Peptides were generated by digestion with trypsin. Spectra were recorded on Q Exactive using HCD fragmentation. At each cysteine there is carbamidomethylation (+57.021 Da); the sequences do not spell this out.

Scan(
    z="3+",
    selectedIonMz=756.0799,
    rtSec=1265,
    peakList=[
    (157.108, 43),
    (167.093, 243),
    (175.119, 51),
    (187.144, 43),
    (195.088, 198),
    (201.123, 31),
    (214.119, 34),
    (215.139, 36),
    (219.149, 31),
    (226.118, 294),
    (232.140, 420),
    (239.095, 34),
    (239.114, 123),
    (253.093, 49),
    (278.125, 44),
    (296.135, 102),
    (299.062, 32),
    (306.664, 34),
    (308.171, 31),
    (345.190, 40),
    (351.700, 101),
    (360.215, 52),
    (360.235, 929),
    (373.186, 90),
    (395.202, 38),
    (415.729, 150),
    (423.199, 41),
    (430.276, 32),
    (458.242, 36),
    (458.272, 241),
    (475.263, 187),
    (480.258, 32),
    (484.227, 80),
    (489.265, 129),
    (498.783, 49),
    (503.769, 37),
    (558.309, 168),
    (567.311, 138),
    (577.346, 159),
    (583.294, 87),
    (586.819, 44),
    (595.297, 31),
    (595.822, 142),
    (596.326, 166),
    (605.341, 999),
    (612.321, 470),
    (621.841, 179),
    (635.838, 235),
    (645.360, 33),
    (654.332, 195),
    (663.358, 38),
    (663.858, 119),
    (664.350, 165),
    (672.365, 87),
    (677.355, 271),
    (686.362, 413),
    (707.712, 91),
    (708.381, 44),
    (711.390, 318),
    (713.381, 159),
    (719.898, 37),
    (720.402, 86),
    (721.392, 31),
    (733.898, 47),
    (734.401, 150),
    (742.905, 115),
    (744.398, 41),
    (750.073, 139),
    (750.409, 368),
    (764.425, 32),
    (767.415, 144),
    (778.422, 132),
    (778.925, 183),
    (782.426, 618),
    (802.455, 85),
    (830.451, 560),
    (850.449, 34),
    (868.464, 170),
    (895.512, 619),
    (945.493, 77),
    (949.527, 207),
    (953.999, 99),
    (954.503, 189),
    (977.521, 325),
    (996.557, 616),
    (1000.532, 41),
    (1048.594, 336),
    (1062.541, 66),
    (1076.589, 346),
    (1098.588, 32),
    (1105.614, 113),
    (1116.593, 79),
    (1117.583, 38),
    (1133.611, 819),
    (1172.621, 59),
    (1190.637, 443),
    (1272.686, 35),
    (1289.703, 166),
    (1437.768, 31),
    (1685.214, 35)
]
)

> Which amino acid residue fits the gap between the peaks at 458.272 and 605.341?
The interval measures 147.069 and matches phenylalanine (F), residue mass 147.068.

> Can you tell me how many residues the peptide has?
20 residues.

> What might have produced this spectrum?
1. RSTIFPQFVGHTIAVHDGRK [confident]

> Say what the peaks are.
360.235	y3 +GRK
475.263	y4 +D
612.321	y5 +H
306.664	y5^2
711.390	y6 +V
782.426	y7 +A
895.512	y8 +I
996.557	y9 +T
498.783	y9^2
1190.637	y11 +GH
595.822	y11^2
1289.703	y12 +V
645.360	y12^2
345.190	b3 +RST
458.272	b4 +I
605.341	b5 +F
351.700	b6^2 +P
830.451	b7 +Q
415.729	b7^2
977.521	b8 +F
489.265	b8^2
1076.589	b9 +V
1133.611	b10 +G
567.311	b10^2
635.838	b11^2 +H
686.362	b12^2 +T
742.905	b13^2 +I
778.422	b14^2 +A
953.999	b17^2 +VHD
595.297	y5-NH3
1172.621	y11-H2O
586.819	y11-H2O^2
1272.686	y12-NH3
480.258	b8-H2O^2
1116.593	b10-NH3
558.309	b10-H2O^2
677.355	b12-H2O^2
733.898	b13-H2O^2
945.493	b17-NH3^2
430.276	a4
577.346	a5
802.455	a7
949.527	a8
1048.594	a9
1105.614	a10
750.073	prec-H2O^3
750.409	prec-NH3^3
167.093	int GH-CO
187.144	int TI-CO
195.088	int GH
215.139	int TI
226.118	int PQ
239.114	int HT
253.093	int HD
278.125	int GHT-H2O
296.135	int GHT
308.171	int AVH
373.186	int FPQ
395.202	int VGHT
423.199	int AVHD
596.326	y11^2 M+1
778.925	b14^2 M+1
954.503	b17^2 M+1

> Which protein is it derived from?
Small ribosomal subunit protein uS19 (rpsS, C7GD01), residues 37 to 56.

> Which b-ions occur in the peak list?
b3, b4, b5, b6, b7, b8, b9, b10, b11, b12, b13, b14 and b17.